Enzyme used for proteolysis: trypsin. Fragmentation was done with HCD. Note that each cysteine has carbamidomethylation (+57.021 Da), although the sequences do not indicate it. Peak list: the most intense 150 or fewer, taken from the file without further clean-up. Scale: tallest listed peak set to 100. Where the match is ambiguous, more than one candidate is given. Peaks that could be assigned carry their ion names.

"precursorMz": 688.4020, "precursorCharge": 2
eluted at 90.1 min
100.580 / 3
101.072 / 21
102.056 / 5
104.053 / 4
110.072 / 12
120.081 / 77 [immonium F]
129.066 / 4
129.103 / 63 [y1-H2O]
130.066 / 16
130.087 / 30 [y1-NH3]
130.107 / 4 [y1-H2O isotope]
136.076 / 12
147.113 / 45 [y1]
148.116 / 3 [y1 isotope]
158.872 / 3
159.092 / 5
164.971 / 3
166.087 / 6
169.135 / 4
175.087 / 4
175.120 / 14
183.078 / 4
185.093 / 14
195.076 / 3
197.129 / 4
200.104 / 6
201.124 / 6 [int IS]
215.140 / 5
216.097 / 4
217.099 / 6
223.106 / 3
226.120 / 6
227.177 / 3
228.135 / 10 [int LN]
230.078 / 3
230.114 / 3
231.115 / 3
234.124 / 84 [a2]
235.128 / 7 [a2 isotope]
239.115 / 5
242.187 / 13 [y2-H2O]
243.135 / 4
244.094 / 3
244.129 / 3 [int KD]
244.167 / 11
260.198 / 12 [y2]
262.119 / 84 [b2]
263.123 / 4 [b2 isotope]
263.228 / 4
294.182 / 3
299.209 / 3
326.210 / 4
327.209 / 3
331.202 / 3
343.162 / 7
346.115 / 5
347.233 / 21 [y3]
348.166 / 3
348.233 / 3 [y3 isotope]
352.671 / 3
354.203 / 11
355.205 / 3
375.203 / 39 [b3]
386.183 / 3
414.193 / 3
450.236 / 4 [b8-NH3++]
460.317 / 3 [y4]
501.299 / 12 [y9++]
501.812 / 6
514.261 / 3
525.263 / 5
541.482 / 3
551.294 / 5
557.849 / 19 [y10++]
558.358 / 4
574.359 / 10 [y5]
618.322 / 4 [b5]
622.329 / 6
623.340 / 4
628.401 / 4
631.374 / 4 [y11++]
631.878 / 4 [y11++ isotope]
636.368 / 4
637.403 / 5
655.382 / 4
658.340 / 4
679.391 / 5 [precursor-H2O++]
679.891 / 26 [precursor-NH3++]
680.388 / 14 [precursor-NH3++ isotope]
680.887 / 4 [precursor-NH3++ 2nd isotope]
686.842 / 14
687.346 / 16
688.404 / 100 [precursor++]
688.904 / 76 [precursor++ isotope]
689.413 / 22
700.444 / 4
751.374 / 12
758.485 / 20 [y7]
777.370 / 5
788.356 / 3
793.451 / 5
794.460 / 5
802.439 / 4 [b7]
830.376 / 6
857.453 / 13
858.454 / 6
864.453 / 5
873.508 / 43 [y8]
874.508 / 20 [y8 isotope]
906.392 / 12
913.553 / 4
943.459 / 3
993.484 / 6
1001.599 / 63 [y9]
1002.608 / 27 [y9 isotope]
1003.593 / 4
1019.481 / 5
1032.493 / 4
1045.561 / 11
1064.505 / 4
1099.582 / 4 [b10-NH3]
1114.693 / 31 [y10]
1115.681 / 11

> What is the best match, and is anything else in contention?
NFIKDALNISIK (confidence 99%)

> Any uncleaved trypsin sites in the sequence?
Missed cleavage count: 1; located after K4.

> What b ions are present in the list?
b2, b3, b5 and b7.